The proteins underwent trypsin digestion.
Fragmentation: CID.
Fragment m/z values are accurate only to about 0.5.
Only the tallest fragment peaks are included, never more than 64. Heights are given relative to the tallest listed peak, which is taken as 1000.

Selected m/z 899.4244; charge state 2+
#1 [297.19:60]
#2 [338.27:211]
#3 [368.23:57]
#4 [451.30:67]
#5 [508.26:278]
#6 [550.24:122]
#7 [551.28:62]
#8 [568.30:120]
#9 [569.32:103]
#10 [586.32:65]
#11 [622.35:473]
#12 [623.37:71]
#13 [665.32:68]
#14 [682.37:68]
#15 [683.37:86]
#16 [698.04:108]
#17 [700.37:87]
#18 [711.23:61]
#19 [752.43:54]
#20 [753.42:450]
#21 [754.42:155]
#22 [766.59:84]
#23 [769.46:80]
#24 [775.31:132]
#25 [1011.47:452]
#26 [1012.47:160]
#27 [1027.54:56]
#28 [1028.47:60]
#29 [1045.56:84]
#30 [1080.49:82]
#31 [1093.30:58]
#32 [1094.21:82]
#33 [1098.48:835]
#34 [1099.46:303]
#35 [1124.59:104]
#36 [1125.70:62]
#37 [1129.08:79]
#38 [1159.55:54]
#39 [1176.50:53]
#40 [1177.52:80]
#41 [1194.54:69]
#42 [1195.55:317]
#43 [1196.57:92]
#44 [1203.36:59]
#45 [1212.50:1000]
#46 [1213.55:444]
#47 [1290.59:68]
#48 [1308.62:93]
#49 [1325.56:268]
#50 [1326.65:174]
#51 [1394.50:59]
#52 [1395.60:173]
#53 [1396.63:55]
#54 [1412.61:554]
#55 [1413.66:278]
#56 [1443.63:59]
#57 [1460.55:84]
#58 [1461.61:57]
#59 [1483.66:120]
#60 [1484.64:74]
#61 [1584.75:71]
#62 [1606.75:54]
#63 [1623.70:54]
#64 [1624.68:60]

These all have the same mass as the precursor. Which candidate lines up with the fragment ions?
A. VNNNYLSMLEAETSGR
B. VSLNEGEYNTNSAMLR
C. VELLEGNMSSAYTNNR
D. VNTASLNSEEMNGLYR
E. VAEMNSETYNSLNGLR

D fits best.

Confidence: very strong, 99%
Explained peaks: 1212.50 = y10, 1098.48 = y9, 1412.61 = y12, 622.35 = y5, 1011.47 = y8, 753.42 = y6, 1213.55 = y10 isotope, 1099.46 = y9 isotope, 1413.66 = y12 isotope, 508.26 = y4, 1325.56 = y11, 338.27 = y2, 1326.65 = y11 isotope, 1395.60 = y12-NH3, 1012.47 = y8 isotope, 754.42 = y6 isotope, 550.24 = y9++, 1483.66 = y13, 568.30 = b6-H2O, 698.04 = y12-H2O++, 1308.62 = y11-NH3, 700.37 = b7, 683.37 = b7-NH3, 1460.55 = b14, 1045.56 = b10, 1080.49 = y9-H2O, 769.46 = b8-H2O, 1484.64 = y13 isotope, 623.37 = y5 isotope, 1584.75 = y14, 1194.54 = y10-H2O, 682.37 = b7-H2O, 1290.59 = b12, 451.30 = y3, 586.32 = b6, 297.19 = b3-H2O, 1028.47 = b10-NH3, 1624.68 = b15 isotope, 1443.63 = b14-NH3, 1394.50 = y12-H2O, 1461.61 = b14 isotope, 368.23 = b4-H2O, 1027.54 = b10-H2O, 1396.63 = y12-NH3 isotope, 1159.55 = b11-NH3, 1606.75 = b15-NH3, 1623.70 = b15, 1176.50 = b11